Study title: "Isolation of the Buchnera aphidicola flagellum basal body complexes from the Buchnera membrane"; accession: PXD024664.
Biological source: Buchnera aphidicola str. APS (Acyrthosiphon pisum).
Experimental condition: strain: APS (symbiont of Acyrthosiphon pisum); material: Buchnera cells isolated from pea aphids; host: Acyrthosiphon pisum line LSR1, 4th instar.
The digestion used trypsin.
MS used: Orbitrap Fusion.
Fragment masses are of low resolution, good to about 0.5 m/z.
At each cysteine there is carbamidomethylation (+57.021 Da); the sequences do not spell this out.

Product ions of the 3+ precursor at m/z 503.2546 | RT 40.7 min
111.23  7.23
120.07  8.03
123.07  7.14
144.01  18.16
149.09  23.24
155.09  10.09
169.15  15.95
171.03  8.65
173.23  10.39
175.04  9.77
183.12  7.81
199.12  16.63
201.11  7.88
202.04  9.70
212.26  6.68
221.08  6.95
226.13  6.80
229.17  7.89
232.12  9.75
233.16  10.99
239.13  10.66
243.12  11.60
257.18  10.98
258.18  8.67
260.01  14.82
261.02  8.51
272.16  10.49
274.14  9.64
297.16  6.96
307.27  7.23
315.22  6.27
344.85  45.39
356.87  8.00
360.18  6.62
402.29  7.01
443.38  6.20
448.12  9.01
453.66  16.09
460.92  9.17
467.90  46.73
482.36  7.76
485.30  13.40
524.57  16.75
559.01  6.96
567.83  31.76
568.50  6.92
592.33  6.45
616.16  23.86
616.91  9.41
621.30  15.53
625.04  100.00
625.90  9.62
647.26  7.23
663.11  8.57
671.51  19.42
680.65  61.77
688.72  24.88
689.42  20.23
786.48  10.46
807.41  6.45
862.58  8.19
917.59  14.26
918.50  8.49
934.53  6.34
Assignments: 625.04 y(10)++; 467.90 y(7)++; 567.83 y(9)++; 524.57 y(8)++; 260.01 b(2)+; 243.12 b(2)-NH3+; 272.16 y(2)+; 175.04 y(1)+; 232.12 a(2)+; 120.07 Imm-F; 934.53 y(7)+
Call: MQNSIMDFLRPR
Estimated probability: 0.99
Modifications: none
Chemical formula: C64H106N20O18S2
Error: -1.0 ppm
Intensity explained: 29%